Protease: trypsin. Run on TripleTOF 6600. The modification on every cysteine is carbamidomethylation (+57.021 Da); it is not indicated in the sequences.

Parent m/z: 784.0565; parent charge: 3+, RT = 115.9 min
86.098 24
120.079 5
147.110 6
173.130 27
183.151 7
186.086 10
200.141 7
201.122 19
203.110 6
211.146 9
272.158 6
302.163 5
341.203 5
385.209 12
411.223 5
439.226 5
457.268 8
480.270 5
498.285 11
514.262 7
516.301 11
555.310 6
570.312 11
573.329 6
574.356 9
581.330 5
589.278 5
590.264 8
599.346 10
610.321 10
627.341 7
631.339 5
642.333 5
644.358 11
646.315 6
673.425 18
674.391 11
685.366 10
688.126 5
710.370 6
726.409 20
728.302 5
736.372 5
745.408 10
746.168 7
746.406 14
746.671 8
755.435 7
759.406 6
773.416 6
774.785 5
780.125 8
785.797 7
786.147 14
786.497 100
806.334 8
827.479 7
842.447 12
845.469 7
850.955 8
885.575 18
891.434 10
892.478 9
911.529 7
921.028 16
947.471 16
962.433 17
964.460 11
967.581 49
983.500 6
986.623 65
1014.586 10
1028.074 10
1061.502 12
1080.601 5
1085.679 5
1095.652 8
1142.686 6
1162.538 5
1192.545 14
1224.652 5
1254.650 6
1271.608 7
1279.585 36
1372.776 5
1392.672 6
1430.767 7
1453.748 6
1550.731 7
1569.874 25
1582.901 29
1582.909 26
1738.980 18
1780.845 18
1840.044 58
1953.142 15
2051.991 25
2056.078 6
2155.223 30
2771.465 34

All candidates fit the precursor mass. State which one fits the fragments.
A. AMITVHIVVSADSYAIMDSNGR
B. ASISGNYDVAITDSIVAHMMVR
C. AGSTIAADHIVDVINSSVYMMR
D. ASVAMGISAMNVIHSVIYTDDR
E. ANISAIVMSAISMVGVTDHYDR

E - ANISAIVMSAISMVGVTDHYDR.

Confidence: 99%
Peak annotations: 86.10 [imm(L/I)] | 186.09 [b2] | 439.23 [b5-H2O] | 590.26 [y4] | 806.33 [y6] | 947.47 [y17^2] | 962.43 [y8] | 1061.50 [y9] | 1192.55 [y10] | 1279.59 [y11] | 1392.67 [y12] | 1550.73 [y14] | 1780.85 [y16] | 2051.99 [y19]